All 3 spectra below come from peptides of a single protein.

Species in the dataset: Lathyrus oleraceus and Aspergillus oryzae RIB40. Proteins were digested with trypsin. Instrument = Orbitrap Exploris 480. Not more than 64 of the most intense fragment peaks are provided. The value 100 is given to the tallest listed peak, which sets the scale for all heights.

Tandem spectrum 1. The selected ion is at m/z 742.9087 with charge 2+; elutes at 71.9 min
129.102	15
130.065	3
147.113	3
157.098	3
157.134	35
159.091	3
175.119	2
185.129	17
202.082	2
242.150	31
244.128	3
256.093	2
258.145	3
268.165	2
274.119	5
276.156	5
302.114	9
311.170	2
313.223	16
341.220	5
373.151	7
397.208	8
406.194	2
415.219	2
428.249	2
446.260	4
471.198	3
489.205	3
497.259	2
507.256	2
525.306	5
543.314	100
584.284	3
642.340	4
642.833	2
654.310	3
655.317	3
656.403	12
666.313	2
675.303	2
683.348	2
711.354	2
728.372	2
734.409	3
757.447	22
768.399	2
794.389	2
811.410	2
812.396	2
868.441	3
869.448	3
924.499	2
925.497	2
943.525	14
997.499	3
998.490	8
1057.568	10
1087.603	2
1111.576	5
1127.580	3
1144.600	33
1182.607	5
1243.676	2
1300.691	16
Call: AIGVSNWTIPGLEK
Conf.: firm
Fragment ions: 147.113 -> y1, 276.156 -> y2, 446.260 -> y4, 543.314 -> y5, 656.403 -> y6, 757.447 -> y7, 943.525 -> y8, 1057.568 -> y9, 1144.600 -> y10, 1243.676 -> y11, 1300.691 -> y12, 185.129 -> b2, 242.150 -> b3, 341.220 -> b4, 428.249 -> b5, 728.372 -> b7, 129.102 -> y1-H2O, 258.145 -> y2-H2O, 525.306 -> y5-H2O, 1127.580 -> y10-NH3, 642.340 -> y12-NH3(2+), 811.410 -> b8-H2O, 812.396 -> b8-NH3, 924.499 -> b9-H2O, 157.134 -> a2, 313.223 -> a4, 157.098 -> internal GV, 202.082 -> internal SN, 244.128 -> internal GVS, 268.165 -> internal IPG, 397.208 -> internal PGLE, 159.091 -> imm. W, 925.497 -> b9-H2O iso1
Likely also present: DWAIETITFSGDK (2+, m/z 741.86): 302.114 -> b2, 373.151 -> b3, 406.194 -> y4, 654.310 -> y6, 868.441 -> y8

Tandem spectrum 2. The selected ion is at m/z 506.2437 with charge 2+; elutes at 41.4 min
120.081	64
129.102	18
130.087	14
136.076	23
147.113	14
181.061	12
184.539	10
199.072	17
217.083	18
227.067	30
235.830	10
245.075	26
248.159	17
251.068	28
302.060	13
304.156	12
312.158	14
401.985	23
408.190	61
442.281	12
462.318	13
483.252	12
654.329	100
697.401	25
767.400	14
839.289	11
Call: EDIFVC(cam)TK
Conf.: firm
Fragment ions: 147.113 -> y1, 248.159 -> y2, 408.190 -> y3, 654.329 -> y5, 767.400 -> y6, 245.075 -> b2, 129.102 -> y1-H2O, 130.087 -> y1-NH3, 227.067 -> b2-H2O, 217.083 -> a2, 120.081 -> imm. F

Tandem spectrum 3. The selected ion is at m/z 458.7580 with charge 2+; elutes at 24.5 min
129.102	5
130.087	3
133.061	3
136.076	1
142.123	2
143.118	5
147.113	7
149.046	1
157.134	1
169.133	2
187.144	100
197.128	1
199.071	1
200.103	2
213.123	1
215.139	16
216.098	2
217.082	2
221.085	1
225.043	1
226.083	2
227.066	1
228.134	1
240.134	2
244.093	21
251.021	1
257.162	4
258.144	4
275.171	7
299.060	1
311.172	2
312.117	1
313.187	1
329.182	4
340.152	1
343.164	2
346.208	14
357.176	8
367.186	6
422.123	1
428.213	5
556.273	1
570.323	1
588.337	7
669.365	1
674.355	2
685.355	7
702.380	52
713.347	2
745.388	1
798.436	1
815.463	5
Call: TLNEIAQK
Conf.: firm
Fragment ions: 147.113 -> y1, 275.171 -> y2, 346.208 -> y3, 588.337 -> y5, 702.380 -> y6, 815.463 -> y7, 215.139 -> b2, 329.182 -> b3, 129.102 -> y1-H2O, 130.087 -> y1-NH3, 257.162 -> y2-H2O, 258.144 -> y2-NH3, 570.323 -> y5-H2O, 685.355 -> y6-NH3, 798.436 -> y7-NH3, 197.128 -> b2-H2O, 311.172 -> b3-H2O, 187.144 -> a2, 200.103 -> internal AQ, 216.098 -> internal NE-CO, 226.083 -> internal NE-H2O, 228.134 -> internal LN, 244.093 -> internal NE, 313.187 -> internal IAQ, 357.176 -> internal LNE, 428.213 -> internal NEIA

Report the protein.
D-xylose reductase [NAD(P)H] (AO090003001045, Q2UJW6, Aspergillus oryzae).

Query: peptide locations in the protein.
EDIFVCTK (76-83), AIGVSNWTIPGLEK (165-178), TLNEIAQK (238-245).

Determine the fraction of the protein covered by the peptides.
The sequence coverage is 30 of 325 residues, equal to 9%.